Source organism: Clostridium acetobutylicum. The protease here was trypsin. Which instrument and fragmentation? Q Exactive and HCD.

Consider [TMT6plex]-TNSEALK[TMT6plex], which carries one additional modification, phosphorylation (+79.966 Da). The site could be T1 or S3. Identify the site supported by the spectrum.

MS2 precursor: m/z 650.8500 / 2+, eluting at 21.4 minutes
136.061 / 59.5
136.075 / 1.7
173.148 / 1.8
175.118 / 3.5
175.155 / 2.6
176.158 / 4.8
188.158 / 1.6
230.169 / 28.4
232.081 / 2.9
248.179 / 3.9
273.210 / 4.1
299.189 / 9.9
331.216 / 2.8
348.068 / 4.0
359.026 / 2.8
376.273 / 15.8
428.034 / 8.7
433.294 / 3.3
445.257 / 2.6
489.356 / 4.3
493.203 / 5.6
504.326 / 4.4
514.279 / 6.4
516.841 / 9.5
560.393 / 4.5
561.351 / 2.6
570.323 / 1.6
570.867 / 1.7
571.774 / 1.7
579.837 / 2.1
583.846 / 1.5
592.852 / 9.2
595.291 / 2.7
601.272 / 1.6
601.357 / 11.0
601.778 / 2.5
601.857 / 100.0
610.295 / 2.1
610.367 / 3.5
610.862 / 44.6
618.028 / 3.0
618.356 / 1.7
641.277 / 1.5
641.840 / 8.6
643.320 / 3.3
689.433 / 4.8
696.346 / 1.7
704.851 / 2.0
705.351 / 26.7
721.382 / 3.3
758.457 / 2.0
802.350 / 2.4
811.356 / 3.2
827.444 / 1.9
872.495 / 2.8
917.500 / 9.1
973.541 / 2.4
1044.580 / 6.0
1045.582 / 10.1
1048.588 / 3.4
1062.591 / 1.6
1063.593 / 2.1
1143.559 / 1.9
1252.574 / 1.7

The modification resides on S3; written in full, [TMT6plex]-TNS[Phospho]EALK[TMT6plex]. Modification at S3 explains b_1 at 331.216 and b_2 at 445.257; modification at T1 does not.

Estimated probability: 99%
Annotated peaks: 230.169 tag ion | 331.216 b_1 | 376.273 y_1 | 445.257 b_2 | 489.356 y_2 | 514.279 b_3-H3PO4 | 560.393 y_3 | 601.857 parent-H3PO4++ | 641.840 parent-H2O++ | 643.320 b_4-H3PO4 | 689.433 y_4 | 758.457 y_5-H3PO4 | 827.444 b_6-H3PO4 | 872.495 y_6-H3PO4